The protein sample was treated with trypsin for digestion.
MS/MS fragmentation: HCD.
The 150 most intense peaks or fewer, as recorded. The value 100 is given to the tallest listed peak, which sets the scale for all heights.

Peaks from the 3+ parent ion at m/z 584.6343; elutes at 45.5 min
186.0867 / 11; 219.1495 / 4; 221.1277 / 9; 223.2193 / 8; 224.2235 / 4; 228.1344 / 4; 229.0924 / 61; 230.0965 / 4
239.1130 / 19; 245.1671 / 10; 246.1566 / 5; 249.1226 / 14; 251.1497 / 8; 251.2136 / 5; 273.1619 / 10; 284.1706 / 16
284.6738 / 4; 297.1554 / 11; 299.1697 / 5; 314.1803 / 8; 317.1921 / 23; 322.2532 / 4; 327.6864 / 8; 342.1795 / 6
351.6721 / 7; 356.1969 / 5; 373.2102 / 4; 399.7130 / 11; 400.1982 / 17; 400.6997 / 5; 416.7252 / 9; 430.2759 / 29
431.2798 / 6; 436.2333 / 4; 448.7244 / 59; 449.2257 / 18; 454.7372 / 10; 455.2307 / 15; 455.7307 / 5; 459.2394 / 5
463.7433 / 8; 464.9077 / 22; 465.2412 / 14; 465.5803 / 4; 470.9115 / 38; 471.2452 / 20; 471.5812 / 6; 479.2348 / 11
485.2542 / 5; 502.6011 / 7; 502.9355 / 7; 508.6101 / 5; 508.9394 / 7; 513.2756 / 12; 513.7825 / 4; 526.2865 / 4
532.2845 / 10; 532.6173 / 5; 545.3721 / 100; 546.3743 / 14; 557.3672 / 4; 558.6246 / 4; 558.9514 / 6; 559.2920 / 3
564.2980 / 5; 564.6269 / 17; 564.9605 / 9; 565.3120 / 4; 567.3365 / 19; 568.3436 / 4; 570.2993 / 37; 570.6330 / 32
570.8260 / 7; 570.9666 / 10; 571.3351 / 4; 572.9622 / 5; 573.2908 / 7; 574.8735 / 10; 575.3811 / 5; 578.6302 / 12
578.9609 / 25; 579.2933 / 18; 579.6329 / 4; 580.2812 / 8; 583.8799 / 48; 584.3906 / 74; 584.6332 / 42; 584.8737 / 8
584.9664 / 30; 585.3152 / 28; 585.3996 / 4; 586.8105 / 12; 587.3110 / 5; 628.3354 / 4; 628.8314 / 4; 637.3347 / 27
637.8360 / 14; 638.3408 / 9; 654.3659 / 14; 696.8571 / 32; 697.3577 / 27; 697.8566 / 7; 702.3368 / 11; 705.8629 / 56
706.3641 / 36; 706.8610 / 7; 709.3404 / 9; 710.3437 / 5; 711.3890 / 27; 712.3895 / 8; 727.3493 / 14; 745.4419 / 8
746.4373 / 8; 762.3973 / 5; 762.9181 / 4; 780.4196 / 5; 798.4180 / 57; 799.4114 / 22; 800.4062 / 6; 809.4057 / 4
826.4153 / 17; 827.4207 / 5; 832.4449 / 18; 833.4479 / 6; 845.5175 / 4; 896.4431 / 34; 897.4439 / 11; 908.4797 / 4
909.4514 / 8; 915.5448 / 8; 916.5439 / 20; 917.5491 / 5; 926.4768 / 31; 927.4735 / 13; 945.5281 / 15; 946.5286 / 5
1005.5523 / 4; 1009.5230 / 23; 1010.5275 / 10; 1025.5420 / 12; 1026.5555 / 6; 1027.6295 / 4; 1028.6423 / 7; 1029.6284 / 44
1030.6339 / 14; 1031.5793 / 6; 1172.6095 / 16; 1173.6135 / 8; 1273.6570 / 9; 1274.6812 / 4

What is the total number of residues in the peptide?
Length: 16 residues.

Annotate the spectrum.
246.16 is y2, 317.19 is y3, 430.28 is y4, 567.34 is y5, 284.17 is y5²⁺, 654.37 is y6, 327.69 is y6²⁺, 711.39 is y7, 356.20 is y7²⁺, 798.42 is y8, 399.71 is y8²⁺, 926.48 is y9, 463.74 is y9²⁺, 1025.54 is y10, 513.28 is y10²⁺, 1172.61 is y11, 586.81 is y11²⁺, 1273.66 is y12, 637.33 is y12²⁺, 705.86 is y13²⁺, 470.91 is y13³⁺, 762.40 is y14²⁺, 532.28 is y15³⁺, 229.09 is b2, 342.18 is b3, 479.23 is b4, 580.28 is b5, 727.35 is b6, 826.42 is b7, 909.45 is y9-NH3, 454.74 is y9-H2O²⁺, 455.23 is y9-NH3²⁺, 696.86 is y13-H2O²⁺, 709.34 is b6-H2O, 314.18 is a3, 578.63 is parent-H2O³⁺, 578.96 is parent-NH3³⁺, 584.63 is parent³⁺, 221.13 is TF-CO internal, 228.13 is VQ internal, 239.11 is HT internal, 249.12 is TF internal, 251.15 is IH internal, 230.10 is b2 13C, 284.67 is y5²⁺ 13C, 431.28 is y4 13C, 455.73 is y9-NH3²⁺ 13C, 471.25 is y13³⁺ 13C, 471.58 is y13³⁺ 13C2, 532.62 is y15³⁺ 13C, 568.34 is y5 13C, 579.29 is parent-NH3³⁺ 13C, 579.63 is parent-NH3³⁺ 13C2, 584.97 is parent³⁺ 13C, 587.31 is y11²⁺ 13C, 637.84 is y12²⁺ 13C, 638.34 is y12²⁺ 13C2, 697.36 is y13-H2O²⁺ 13C, 697.86 is y13-H2O²⁺ 13C2, 706.36 is y13²⁺ 13C, 706.86 is y13²⁺ 13C2, 710.34 is b6-H2O 13C, 712.39 is y7 13C, 827.42 is b7 13C, 927.47 is y9 13C, 1173.61 is y11 13C

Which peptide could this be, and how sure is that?
(+43.01)-NAIHTFVQSGSHLAAR (0.99)